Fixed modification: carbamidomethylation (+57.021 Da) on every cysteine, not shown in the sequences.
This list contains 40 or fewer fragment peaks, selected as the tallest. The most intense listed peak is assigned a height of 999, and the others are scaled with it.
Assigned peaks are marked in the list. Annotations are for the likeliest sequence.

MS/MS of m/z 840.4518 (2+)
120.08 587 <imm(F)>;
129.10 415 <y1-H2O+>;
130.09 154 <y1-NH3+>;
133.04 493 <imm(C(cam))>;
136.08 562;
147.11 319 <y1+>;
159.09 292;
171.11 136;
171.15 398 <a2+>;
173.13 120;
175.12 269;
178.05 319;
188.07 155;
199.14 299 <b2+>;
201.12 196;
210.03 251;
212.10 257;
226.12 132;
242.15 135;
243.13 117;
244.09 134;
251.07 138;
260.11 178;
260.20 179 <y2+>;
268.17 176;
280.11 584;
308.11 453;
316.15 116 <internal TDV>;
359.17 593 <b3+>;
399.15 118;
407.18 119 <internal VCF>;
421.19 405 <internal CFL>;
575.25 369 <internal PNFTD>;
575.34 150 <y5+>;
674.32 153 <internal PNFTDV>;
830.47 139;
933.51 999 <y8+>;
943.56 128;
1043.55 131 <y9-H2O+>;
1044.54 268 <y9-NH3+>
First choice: VVCFLQPNFTDVLK [probable]
Formula: C78H122N18O21S; Calculated mass: 1678.8753 Da; Mass error: +8.2 ppm; Intensity explained: 55%; Bonds covered: 6 of 13; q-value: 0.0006; Neutral mass: 1678.889 Da; Order not fixed by the main ion series: F4-Q6, P7-F9, T10-V12

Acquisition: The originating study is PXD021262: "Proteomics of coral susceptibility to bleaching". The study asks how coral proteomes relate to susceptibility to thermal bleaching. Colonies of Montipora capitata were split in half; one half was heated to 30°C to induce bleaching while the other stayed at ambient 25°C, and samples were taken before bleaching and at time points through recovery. Digestion enzyme: trypsin. The mass spectrometer used was Q Exactive, with HCD as the fragmentation method.